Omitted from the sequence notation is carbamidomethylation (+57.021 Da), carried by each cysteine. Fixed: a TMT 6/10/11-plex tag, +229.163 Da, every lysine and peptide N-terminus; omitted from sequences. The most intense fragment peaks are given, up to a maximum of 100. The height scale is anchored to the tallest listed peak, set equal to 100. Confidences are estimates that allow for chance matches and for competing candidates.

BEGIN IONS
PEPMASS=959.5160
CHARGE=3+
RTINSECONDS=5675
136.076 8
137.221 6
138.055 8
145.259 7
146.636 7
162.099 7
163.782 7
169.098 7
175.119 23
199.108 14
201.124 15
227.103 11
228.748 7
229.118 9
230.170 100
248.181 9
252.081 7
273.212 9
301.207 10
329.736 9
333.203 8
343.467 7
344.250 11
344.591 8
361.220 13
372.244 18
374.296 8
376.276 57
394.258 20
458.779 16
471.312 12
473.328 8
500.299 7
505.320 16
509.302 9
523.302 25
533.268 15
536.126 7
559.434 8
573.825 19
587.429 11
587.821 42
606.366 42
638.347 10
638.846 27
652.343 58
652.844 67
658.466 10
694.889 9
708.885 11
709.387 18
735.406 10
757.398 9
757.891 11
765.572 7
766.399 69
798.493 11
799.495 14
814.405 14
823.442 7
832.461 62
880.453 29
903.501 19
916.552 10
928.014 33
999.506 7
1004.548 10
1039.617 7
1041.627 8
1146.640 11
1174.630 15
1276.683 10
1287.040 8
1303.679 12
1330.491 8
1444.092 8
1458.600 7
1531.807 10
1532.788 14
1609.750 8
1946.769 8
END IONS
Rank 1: KAEEEEEIDIDLTAPETEK, confident
Modifications: only the fixed ones; Monoisotopic mass: 2875.5159 Da; Matched intensity: 62%; Bonds covered: 17 of 18; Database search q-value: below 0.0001; Source protein: Purkinje cell protein 4-like protein 1 (Pcp4l1, Q6W8Q3); Location: 29-47; Order not fixed by the main ion series: I10-D11
Peak assignments:
* 169.098 = int. AP
* 199.108 = int. PE-CO
* 201.124 = int. ID-CO
* 227.103 = int. PE
* 229.118 = int. ID
* 230.170 = intact tag
* 329.736 = b2++
* 376.276 = y1+
* 394.258 = b3++
* 458.779 = b4++
* 505.320 = y2+
* 523.302 = b5++
* 559.434 = a1+
* 587.429 = b1+
* 587.821 = b6++
* 606.366 = y3+
* 652.343 = b7++
* 652.844 = b7++ iso1
* 658.466 = b2+
* 708.885 = b8++
* 709.387 = b8++ iso1
* 735.406 = y4+
* 757.398 = b9-H2O++
* 757.891 = b9-NH3++
* 766.399 = b9++
* 832.461 = y5+
* 880.453 = b11++
* 903.501 = y6+
* 916.552 = b4+
* 1004.548 = y7+
* 1146.640 = a6+
* 1174.630 = b6+
* 1303.679 = b7+

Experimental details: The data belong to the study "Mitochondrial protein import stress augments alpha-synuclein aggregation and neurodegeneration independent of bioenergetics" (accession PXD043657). The sample derives from Mus musculus. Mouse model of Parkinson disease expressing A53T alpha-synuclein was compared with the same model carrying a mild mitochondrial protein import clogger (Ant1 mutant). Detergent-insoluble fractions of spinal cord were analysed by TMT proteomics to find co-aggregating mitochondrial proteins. Sample conditions: material: spinal cord, Triton X-100 insoluble fraction; extract: 0.5% Triton X-100 insoluble fraction. Cleavage enzyme: trypsin. Instrument used: Orbitrap Fusion Lumos.